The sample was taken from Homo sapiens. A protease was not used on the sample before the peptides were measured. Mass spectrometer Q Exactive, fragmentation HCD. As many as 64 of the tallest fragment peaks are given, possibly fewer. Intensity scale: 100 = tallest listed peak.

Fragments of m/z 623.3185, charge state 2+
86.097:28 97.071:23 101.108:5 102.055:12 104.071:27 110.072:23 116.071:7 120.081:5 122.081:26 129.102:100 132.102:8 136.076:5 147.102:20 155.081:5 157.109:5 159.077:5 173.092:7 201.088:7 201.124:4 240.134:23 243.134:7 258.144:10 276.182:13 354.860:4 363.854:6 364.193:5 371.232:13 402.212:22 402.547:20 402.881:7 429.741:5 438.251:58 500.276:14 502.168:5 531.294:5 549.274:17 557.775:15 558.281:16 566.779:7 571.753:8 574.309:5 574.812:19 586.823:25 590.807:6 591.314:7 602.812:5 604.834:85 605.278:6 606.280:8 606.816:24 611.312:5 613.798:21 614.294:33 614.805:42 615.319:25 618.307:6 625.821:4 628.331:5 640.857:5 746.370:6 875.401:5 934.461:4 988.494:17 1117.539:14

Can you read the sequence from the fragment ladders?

Precursor at m/z 623.3185 and 2+, hence neutral mass 1244.622 Da.

With water plus a proton (19.018) as the starting point, the y ladder from the C-terminus reads:
y1 132.102: +113.084 = L/I
y 618.307: +486.205 = a gap, not read here
y 746.370: +128.063 = Q
y 875.401: +129.031 = E
y 988.494: +113.093 = L/I
y 1117.539: +129.045 = E
Remaining mass between the last y ion and MH+: 128.09 = K

b ions read from the N-terminal end; the starting point is a proton (1.007):
b2 258.144: +257.137 = a gap, perhaps E + K, or R + T
b3 371.232: +113.088 = L/I
b4 500.276: +129.044 = E
b5 628.331: +128.055 = Q

Reading, N- to C-terminus: KELEQ[486.205]L (unresolved stretches are given as masses). Leu and Ile weigh the same, so both are written L.

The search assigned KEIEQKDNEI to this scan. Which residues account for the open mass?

KDNE accounts for the 486.205 gap (calc. 486.207).
Total: 1244.625 Da calculated, 1244.622 Da from the precursor.

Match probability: 0.99
Peaks accounted for: immonium L/I = 86.097 | a1 = 101.108 | immonium E = 102.055 | y1 = 132.102 | b2-H2O = 240.134 | y2-H2O = 243.134 | b2 = 258.144 | b3 = 371.232 | b4 = 500.276 | b9++ = 557.775 | b9++ M+1 = 558.281 | b5-NH3 = 611.312 | prec-NH3++ = 614.805 | y5 = 618.307 | b5 = 628.331 | y6 = 746.370 | y7 = 875.401 | y8 = 988.494 | y9 = 1117.539